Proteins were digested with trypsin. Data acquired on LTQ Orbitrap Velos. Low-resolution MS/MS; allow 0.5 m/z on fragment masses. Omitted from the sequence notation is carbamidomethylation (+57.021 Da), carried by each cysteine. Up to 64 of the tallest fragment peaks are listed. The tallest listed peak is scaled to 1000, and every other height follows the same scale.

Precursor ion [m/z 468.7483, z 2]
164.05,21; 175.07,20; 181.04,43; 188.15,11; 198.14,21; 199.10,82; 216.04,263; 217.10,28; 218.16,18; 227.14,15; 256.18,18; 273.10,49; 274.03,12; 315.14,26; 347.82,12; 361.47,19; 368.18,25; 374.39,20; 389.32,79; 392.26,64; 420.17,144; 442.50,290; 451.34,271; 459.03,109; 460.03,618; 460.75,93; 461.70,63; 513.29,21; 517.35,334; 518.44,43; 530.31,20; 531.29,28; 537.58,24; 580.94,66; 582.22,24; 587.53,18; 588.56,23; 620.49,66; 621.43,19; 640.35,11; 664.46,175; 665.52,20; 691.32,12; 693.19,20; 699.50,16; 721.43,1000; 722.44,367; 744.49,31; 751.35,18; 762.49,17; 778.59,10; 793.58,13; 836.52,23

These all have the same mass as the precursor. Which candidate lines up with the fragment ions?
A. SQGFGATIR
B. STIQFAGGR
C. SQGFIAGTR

The answer is A, SQGFGATIR. b and y ions matched: 11 for A, 4 for B and 9 for C.

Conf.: 99%
Fragment annotation: 175.07 (y1) | 198.14 (b2-H2O) | 199.10 (b2-NH3) | 216.04 (b2) | 273.10 (b3) | 389.32 (y3) | 392.26 (a4) | 420.17 (b4) | 460.03 (parent-H2O 2+) | 517.35 (y5) | 518.44 (y5 isotope) | 531.29 (b6-NH3) | 664.46 (y6) | 665.52 (y6 isotope) | 721.43 (y7) | 722.44 (y7 isotope) | 744.49 (b8-H2O)